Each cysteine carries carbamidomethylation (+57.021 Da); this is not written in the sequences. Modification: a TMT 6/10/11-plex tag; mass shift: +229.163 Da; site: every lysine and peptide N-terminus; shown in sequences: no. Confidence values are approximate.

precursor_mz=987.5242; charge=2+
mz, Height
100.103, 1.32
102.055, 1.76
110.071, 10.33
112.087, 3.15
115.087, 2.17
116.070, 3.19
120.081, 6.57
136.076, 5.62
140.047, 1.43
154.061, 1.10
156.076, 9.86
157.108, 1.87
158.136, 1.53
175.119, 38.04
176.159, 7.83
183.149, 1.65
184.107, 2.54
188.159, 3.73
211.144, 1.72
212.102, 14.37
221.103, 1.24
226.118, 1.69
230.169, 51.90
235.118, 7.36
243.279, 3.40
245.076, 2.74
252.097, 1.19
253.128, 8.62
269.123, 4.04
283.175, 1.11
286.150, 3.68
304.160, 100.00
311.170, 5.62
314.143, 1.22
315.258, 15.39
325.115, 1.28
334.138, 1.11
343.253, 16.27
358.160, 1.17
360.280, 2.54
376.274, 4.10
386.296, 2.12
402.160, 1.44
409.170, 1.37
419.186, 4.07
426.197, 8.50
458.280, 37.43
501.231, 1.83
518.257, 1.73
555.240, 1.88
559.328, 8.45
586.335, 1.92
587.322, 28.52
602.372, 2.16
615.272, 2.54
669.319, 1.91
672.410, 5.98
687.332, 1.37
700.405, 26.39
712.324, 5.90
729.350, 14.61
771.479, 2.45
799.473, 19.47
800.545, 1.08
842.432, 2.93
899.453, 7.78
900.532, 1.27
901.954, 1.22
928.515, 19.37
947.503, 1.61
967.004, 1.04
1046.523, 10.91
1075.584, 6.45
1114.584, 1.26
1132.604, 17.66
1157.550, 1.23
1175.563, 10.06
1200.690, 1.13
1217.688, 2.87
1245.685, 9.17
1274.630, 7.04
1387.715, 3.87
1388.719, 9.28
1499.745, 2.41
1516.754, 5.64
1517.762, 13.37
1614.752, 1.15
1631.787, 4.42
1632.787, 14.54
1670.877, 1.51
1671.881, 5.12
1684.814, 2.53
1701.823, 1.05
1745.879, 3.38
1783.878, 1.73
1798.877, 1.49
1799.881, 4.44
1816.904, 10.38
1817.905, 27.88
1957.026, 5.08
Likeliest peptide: IDELVEFGLPNVDER
Match confidence: 99%
Formula: C85[13C]4H141N20[15N]O29; Calculated mass: 1973.0309 Da; Precursor mass error: +1.5 ppm; Backbone bonds with an ion: 13 of 14; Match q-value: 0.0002; From protein: AAA+ ATPase domain-containing protein (NEMVEDRAFT_v1g165363, A7S1M1); Organism: Nematostella vectensis; Precursor neutral mass: 1973.034 Da; Order taken from the database: P10-N11
Explained peaks: 175.119 -> y(1), 304.160 -> y(2), 419.186 -> y(3), 518.257 -> y(4), 729.350 -> y(6), 842.432 -> y(7), 899.453 -> y(8), 1046.523 -> y(9), 1175.563 -> y(10), 1274.630 -> y(11), 1387.715 -> y(12), 1516.754 -> y(13), 1631.787 -> y(14), 343.253 -> b(1), 458.280 -> b(2), 587.322 -> b(3), 700.405 -> b(4), 799.473 -> b(5), 928.515 -> b(6), 1075.584 -> b(7), 1132.604 -> b(8), 1245.685 -> b(9), 1670.877 -> b(13), 157.108 -> y(1)-H2O, 286.150 -> y(2)-H2O, 402.160 -> y(3)-NH3, 501.231 -> y(4)-NH3, 615.272 -> y(5)-NH3, 712.324 -> y(6)-NH3, 1157.550 -> y(10)-H2O, 1499.745 -> y(13)-NH3, 1614.752 -> y(14)-NH3, 1114.584 -> b(8)-H2O, 315.258 -> a(1), 559.328 -> a(3), 672.410 -> a(4), 771.479 -> a(5), 1217.688 -> a(9), 183.149 -> int LP-CO, 184.107 -> int PN-CO, 211.144 -> int LP, 212.102 -> int PN, 245.076 -> int DE, 311.170 -> int PNV, 334.138 -> int EFG, 358.160 -> int DEL, 426.197 -> int PNVD, 555.240 -> int PNVDE, 102.055 -> imm. E, 112.087 -> imm. R-NH3, 120.081 -> imm. F, 230.169 -> tag ion

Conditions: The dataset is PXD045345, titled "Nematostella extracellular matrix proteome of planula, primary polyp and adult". organism=Nematostella vectensis. The proteins were cleaved with trypsin. The instrument in this experiment was Q Exactive.